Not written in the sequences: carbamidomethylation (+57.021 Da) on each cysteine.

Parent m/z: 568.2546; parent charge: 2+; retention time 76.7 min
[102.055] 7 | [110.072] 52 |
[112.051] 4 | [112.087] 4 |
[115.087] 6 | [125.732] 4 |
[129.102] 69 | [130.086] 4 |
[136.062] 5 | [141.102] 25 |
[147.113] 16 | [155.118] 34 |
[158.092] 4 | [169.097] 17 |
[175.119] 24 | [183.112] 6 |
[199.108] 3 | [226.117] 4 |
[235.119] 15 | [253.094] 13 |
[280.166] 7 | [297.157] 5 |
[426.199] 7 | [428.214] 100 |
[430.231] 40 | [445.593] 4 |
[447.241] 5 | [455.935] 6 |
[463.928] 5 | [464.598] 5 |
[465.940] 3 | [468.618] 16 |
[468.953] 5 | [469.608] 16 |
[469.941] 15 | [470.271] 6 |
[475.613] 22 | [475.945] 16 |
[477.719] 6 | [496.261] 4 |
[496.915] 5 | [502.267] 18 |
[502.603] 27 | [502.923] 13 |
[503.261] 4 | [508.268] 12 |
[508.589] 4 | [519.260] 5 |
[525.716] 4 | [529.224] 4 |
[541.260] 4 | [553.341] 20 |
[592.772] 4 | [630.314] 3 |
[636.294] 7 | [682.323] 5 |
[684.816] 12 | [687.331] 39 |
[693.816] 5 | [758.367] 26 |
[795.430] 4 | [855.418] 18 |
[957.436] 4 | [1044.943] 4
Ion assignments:
  102.055 E immonium
  129.102 y1-H2O
  130.086 y1-NH3
  147.113 y1
  183.112 b2-H3PO4
  226.117 internal PAG
  253.094 a2
  280.166 b3-H3PO4
  297.157 internal PAGA
  426.199 internal PAGAE
  428.214 y9²⁺
  430.231 y4
  541.260 y5-H2O
  630.314 y6
  687.331 y7
  758.367 y8
  855.418 y9
Call: S[+79.9663]IPAGAEPGEK
Conf.: confident, 99%
Not ruled out: none close
Mods: phosphorylation on S1
Elemental formula: C45H75N12O20P
Theoretical neutral mass: 1134.4958 Da
Error: -1.0 ppm
Bonds covered: 6 of 10
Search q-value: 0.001
Protein: Jupiter microtubule associated homolog 2 (JPT2, Q9H910)
Position in protein: 132-142
Stretches of unproven order: S1-I2, A6-E7, P8-E10

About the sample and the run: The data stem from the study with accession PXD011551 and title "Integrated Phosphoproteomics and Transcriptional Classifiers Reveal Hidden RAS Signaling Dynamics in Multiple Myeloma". The biological material was derived from Homo sapiens. Conditions of this sample: health: multiple myeloma; strain: AMO-1; extract: phosphopeptide enrichment (Fe3+-IMAC). Proteolytic enzyme: trypsin. Instrument = Q Exactive Plus; fragmentation = HCD.